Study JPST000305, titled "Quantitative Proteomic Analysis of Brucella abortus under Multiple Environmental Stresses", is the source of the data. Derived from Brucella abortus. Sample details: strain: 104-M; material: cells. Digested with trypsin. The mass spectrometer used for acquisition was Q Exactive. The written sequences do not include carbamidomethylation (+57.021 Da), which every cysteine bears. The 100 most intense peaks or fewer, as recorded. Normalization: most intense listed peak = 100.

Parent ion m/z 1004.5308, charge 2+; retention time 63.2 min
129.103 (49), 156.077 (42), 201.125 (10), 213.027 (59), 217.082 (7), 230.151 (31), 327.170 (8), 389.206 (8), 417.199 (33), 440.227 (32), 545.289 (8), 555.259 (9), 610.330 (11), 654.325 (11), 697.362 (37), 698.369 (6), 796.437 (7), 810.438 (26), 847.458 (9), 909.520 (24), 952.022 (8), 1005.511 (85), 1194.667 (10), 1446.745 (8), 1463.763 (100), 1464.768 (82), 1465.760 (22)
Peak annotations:
156.077: y(1)
201.125: b(2)
217.082: int. TD
230.151: int. TK
389.206: a(4)
417.199: b(4)
440.227: y(5)
545.289: b(5)
555.259: int. PGDWV
610.330: y(7)
654.325: int. PGDWVV
697.362: y(8)
698.369: y(8) M+1
796.437: y(16)^2+
810.438: y(9)
909.520: y(10)
1194.667: y(12)
1463.763: y(15)
1464.768: y(15) M+1
1465.760: y(15) M+2
Putative IDs:
#1 VTDTKPGDWVVISGIGGLGH: 99%
Elemental formula: C90H142N24O28; Theoretical neutral mass: 2007.0425 Da; Mass error: +2.2 ppm; Bond coverage: 10 of 19; Protein match: alcohol dehydrogenase (BruAb1_0198, Q57FH6); Residues: 163-182; Protein's organism: Brucella abortus